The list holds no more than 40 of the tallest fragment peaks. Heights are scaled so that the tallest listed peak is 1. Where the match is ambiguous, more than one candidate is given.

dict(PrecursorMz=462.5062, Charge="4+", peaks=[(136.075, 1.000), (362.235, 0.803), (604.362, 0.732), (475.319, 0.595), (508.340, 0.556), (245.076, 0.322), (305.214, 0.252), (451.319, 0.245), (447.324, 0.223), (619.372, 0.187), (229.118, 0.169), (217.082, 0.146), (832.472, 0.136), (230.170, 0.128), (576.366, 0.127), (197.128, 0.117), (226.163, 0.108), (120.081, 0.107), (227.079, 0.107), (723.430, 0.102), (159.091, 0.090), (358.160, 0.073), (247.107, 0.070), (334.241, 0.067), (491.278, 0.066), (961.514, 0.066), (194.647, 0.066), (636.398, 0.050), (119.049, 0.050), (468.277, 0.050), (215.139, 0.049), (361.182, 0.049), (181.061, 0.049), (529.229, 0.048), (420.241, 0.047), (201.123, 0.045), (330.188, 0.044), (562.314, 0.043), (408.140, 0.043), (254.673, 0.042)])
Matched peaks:
451.319 → y1 +K(tmtpro)
226.163 → y1++
508.340 → y2 +G
254.673 → y2++
636.398 → y3 +Q
723.430 → y4 +S
362.235 → b1 +(tmtpro)-G
475.319 → b2 +L
604.362 → b3 +E
832.472 → b5 +ID
961.514 → b6 +E
619.372 → y3-NH3
334.241 → a1
447.324 → a2
576.366 → a3
201.123 → int ID-CO
217.082 → int DE-CO
229.118 → int ID
245.076 → int DE
358.160 → int EID
408.140 → int DEY
136.075 → immonium Y
305.214 → tag ion
Call: (tmtpro)-GLEIDEYSQGK(tmtpro) (almost certain, 99%)
Mods: a TMTpro tag on the N-terminus and a TMTpro tag on K11; Molecular formula: C69[13C]14H133N15[15N]4O27; Precursor mass error: -0.7 ppm; Matched intensity: 84%; Backbone bonds with an ion: 9 of 10; Observed mass: 1845.996 Da; Peptide ends: one end was not made by the enzyme; Order taken from the database: I4-D5

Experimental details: Digestion was done with trypsin. Instrument | Orbitrap Exploris 480. Fragment peaks have been charge-reduced to 1+ wherever their charge could be determined.